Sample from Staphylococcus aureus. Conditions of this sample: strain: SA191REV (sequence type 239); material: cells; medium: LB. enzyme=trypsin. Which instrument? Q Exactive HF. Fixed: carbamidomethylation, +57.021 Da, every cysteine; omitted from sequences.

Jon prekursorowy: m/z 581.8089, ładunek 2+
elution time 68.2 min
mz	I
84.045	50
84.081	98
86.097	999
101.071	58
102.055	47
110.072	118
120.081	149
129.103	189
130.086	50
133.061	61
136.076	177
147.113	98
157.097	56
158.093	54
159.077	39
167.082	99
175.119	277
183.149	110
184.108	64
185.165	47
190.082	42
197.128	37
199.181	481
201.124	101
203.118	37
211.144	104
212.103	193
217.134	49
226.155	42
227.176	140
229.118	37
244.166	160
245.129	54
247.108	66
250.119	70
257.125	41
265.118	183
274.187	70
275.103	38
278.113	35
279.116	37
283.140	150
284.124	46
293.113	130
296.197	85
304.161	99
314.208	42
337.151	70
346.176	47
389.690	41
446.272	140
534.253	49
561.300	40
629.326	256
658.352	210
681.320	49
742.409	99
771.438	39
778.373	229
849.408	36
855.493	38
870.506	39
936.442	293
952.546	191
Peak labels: y1 +R at 175.119; y4 +AVT at 446.272; y5 +D at 561.300; y6 +P at 658.352; y7 +L at 771.438; y8 +V at 870.506; b2 +EY at 293.113; y1-NH3 at 158.093; b2-H2O at 275.103; a1 at 102.055; a2 at 265.118; PDA internal at 284.124; imm E-H2O at 84.045; imm L/I at 86.097; imm Y at 136.076
Likeliest peptide: EYVLPDAVTR (secure, 98%)
Modified residues: none | Chemical formula: C52H83N13O17 | Precursor error: +0.2 ppm | Intensity explained: 34% | Cleavages seen: 6 of 9 | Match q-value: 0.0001 | Source protein: 3'-5' exonuclease DinG (dinG, Q99U34) | Organism: Staphylococcus aureus | Order not shown by the fragments: E1-Y2, A7-T9